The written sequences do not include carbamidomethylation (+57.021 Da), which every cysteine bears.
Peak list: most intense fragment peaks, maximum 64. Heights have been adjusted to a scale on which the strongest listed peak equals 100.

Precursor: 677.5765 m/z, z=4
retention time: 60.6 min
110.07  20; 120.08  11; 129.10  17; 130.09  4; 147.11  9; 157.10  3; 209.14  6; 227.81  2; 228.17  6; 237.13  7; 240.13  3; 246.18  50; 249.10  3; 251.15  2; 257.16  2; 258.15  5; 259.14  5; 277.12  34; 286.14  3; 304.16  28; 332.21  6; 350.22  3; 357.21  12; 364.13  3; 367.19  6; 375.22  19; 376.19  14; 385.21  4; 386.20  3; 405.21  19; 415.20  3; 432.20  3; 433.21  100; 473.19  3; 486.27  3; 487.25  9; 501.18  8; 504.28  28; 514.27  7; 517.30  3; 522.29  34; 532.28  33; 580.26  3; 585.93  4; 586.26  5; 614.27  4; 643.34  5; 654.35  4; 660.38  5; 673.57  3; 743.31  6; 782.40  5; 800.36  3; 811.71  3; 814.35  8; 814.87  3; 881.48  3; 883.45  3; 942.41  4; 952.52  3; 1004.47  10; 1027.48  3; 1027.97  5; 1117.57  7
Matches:
* (pyro)-QHDHLEAQKQEYHQAVQHLEQK - near certain
Modifications: cyclisation to pyroglutamate on the N-terminus; Molecular formula: C117H175N37O38; Bonds covered: 13 of 21; Protein match: Nucleobindin-2 (Nucb2, P81117); Measured neutral mass: 2706.277 Da; Order not fixed by the main ion series: Q1-H2, K9-Q14, V16-Q17, L19-E20
Annotated peaks:
532.28  y(9)-NH3^2
110.07  imm H
129.10  y(1)-H2O
147.11  y(1)
501.18  b(4)
814.35  b(7)
743.31  b(6)
586.26  b(14)^3 M+1
1027.97  b(17)^2 M+1
258.15  y(2)-NH3
614.27  b(5)
585.93  b(14)^3
654.35  y(5)
942.41  b(8)
130.09  y(1)-NH3
811.71  b(20)^3
952.52  y(8)
249.10  b(2)
473.19  a(4)
883.45  y(14)^2
364.13  b(3)
881.48  y(7)
517.30  y(4)
1027.48  b(17)^2
386.20  y(3)-H2O
257.16  y(2)-H2O

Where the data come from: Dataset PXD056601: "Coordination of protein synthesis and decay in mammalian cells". The origin of the sample is Mus musculus. Protein digestion was performed with trypsin. Peptides were fragmented with HCD and the spectra were recorded on Orbitrap Exploris 480.